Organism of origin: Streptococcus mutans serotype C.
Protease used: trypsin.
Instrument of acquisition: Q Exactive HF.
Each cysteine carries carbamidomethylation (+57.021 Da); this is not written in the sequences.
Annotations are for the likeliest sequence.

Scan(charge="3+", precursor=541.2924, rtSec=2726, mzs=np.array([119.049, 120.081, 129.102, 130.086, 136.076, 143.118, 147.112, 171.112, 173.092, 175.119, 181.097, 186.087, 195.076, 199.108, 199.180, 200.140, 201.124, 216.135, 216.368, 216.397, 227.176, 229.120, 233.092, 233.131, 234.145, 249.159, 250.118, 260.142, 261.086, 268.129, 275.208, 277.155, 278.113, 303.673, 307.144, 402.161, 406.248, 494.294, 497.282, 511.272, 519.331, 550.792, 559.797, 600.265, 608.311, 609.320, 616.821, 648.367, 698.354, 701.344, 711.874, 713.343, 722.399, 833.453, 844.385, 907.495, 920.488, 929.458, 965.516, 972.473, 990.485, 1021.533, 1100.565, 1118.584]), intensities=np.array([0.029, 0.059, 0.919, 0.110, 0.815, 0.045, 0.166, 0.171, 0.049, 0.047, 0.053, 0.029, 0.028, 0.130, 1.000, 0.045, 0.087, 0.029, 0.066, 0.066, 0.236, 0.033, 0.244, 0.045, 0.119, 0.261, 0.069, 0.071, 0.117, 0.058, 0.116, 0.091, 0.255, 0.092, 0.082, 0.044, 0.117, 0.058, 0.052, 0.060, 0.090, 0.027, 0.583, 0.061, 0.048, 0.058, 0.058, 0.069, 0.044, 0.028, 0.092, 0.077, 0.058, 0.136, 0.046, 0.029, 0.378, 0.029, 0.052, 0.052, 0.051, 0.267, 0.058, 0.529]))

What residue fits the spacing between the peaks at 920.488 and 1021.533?
They sit 101.045 apart, and that matches threonine (T) (residue mass 101.048).

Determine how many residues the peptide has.
Residue count: 14.

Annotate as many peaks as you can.
147.112 -> y1, 275.208 -> y2, 406.248 -> y3, 519.331 -> y4, 648.367 -> y5, 833.453 -> y7, 920.488 -> y8, 1021.533 -> y9, 511.272 -> y9²⁺, 1118.584 -> y10, 559.797 -> y10²⁺, 616.821 -> y11²⁺, 698.354 -> y12²⁺, 227.176 -> b2, 129.102 -> y1-H2O, 130.086 -> y1-NH3, 1100.565 -> y10-H2O, 550.792 -> y10-H2O²⁺, 608.311 -> y11-NH3²⁺, 199.180 -> a2, 171.112 -> int(PT-CO), 181.097 -> int(PT-H2O), 186.087 -> int(GQ), 199.108 -> int(PT), 249.159 -> int(IY-CO), 250.118 -> int(YN-CO), 260.142 -> int(MK), 277.155 -> int(IY), 278.113 -> int(YN), 402.161 -> int(SGQE), 600.265 -> int(PTSGQE), 136.076 -> immonium Y

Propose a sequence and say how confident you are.
LIYNPTSGQEIMKK, 99%

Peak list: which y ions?
y1, y2, y3, y4, y5, y7, y8, y9, y10, y11 and y12.

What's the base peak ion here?
The m/z 199.180 peak is a2, meaning the first 2 residues (LI), charge 1+, minus CO.

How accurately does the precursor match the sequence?
Error +0.5 ppm vs. calculated m/z 541.2921.

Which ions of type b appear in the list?
b2.